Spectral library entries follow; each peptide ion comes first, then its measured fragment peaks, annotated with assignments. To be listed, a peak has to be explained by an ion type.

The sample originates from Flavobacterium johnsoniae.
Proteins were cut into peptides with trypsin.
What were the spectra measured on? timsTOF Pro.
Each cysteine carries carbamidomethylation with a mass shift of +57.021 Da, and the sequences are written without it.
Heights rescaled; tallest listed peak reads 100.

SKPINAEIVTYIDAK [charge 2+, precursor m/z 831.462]
446.260 6 y4
453.245 5 y8-NH3++
525.268 25 internal PINAE
723.900 46 y13++
740.407 5 b7
853.475 12 b8
1051.575 10 y9
1122.612 5 y10
1216.640 9 b11
1236.650 7 y11
1446.789 100 y13
Chance of being right: 99%